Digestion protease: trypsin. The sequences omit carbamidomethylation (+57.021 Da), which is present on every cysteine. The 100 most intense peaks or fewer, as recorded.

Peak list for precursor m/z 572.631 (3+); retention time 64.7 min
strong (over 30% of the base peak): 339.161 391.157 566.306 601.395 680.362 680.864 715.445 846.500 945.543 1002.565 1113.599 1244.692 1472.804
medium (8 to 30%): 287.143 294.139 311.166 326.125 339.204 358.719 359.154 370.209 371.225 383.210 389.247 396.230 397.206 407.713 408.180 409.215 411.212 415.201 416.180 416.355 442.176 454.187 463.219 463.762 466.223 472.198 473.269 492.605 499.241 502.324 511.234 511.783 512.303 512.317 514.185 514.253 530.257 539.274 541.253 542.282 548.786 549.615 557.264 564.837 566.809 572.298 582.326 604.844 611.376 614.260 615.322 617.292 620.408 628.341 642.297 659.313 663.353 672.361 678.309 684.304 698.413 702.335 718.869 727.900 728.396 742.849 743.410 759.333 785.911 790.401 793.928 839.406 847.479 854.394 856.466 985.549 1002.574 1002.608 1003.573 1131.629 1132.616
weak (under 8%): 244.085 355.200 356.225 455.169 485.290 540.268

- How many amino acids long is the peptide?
  Its length is 15 residues.

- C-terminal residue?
  Lysine, symbol K.

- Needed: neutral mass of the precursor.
  From (m/z − 1.00728) × 3 we get 1714.871 Da.

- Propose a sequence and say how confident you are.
  ENLDIEGVMNVLNKK (confidence 0.99)

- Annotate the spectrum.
  339.16 (b3-H2O), 356.23 (internal LNK), 389.25 (y3), 454.19 (b4-H2O), 455.17 (b4-NH3), 472.20 (b4), 473.27 (y8^2), 502.32 (y4), 566.31 (y10^2), 566.81 (y10^2 iso1), 601.40 (y5), 680.36 (y12^2), 680.86 (y12^2 iso1), 698.41 (y6-NH3), 715.45 (y6), 727.90 (y13-H2O^2), 728.40 (y13-NH3^2), 793.93 (y14^2), 846.50 (y7), 945.54 (y8), 985.55 (y9-NH3), 1002.57 (y9), 1113.60 (y10-H2O), 1131.63 (y10), 1244.69 (y11), 1472.80 (y13)

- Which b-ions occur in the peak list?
  b4.

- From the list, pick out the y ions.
  y3, y4, y5, y6, y7, y8, y9, y10, y11, y12, y13 and y14.

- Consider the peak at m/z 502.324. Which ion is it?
  That's y4 at m/z 502.324, in other words the last 4 residues (LNKK), charge 1+.

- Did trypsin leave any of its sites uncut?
  1 missed: after K14.